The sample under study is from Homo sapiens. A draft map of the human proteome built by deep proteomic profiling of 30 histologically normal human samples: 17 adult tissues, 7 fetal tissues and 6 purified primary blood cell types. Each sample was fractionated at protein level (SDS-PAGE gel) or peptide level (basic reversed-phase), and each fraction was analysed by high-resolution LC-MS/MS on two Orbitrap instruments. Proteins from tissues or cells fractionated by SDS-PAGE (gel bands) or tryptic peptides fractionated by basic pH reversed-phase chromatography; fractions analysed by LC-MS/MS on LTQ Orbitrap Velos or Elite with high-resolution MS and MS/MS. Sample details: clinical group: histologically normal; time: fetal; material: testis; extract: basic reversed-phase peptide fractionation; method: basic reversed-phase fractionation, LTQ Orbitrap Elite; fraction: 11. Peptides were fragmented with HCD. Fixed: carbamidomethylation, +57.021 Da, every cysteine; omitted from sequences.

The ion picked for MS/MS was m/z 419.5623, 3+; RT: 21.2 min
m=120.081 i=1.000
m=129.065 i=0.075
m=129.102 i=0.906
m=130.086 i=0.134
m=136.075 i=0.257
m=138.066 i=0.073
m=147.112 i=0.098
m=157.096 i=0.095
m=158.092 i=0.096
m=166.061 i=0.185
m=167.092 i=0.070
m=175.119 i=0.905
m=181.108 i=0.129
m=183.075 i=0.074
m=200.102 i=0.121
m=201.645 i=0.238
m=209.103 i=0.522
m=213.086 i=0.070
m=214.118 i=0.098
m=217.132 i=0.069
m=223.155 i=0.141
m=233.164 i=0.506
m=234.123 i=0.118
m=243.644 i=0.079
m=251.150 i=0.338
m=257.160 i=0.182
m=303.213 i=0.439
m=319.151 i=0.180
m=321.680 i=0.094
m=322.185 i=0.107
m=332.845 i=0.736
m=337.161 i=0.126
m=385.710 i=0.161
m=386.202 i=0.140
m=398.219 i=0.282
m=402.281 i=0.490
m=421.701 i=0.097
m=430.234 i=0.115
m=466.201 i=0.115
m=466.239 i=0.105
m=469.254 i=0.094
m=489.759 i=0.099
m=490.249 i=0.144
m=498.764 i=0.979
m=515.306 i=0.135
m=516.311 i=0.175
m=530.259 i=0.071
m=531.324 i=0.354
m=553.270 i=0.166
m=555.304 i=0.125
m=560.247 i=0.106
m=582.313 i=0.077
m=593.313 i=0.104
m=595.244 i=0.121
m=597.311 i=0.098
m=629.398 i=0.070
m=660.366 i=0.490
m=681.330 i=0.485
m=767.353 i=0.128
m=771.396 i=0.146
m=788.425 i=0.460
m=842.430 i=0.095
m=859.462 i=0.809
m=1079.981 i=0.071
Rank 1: FLHAQEEVKR
How sure: firm
Calculated monoisotopic mass: 1255.6673 Da; Precursor error: -1.8 ppm; Backbone bonds with an ion: 9 of 9; Neutral mass: 1255.665 Da; Residues the ladder does not order: none
Matched peaks:
mz,ion
175.119,y1
303.213,y2
402.281,y3
201.645,y3^2
531.324,y4
660.366,y5
788.425,y6
859.462,y7
430.234,y7^2
498.764,y8^2
332.845,y8^3
555.304,y9^2
398.219,b3
469.254,b4
597.311,b5
158.092,y1-NH3
257.160,y4-H2O^2
321.680,y5-H2O^2
771.396,y6-NH3
385.710,y6-H2O^2
386.202,y6-NH3^2
842.430,y7-NH3
489.759,y8-H2O^2
490.249,y8-NH3^2
233.164,a2
181.108,int HA-CO
200.102,int AQ
209.103,int HA
223.155,int LH-CO
251.150,int LH
322.185,int LHA
337.161,int HAQ
466.201,int HAQE
120.081,imm. F